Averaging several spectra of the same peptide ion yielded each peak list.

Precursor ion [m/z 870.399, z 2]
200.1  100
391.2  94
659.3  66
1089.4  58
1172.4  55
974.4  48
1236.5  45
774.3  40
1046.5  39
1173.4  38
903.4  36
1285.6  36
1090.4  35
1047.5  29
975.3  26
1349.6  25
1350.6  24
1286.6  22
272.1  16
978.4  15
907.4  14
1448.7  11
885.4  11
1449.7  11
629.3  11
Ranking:
1) NLYIM(+15.99)DAEDGEAGGIR: 90%
Modified residues: oxidation on M5 | Formula: C72H114N20O28S | Theoretical neutral mass: 1738.7832 Da | Cleavages seen: 7 of 15 | Order not shown by the fragments: N1-Y3, G10-R16
Annotated peaks:
200.1  100 (a2)
391.2  94 (b3)
659.3  66 (y7)
1089.4  58 (y11)
1172.4  55 (?)
974.4  48 (y10)
1236.5  45 (y12)
774.3  40 (y8)
1046.5  39 (?)
1173.4  38 (?)
903.4  36 (y9)
1285.6  36 (?)
1090.4  35 (y11 13C)
1047.5  29 (?)
975.3  26 (y10 13C)
1349.6  25 (y13)
1350.6  24 (y13 13C)
1286.6  22 (?)
272.1  16 (?)
978.4  15 (?)
907.4  14 (?)
1448.7  11 (?)
885.4  11 (y9-H2O)
1449.7  11 (?)
629.3  11 (?)

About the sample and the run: The sample under study is from Zea mays. The technique used to fragment the peptides was HCD. Expect fragment mass errors of up to 0.5 m/z.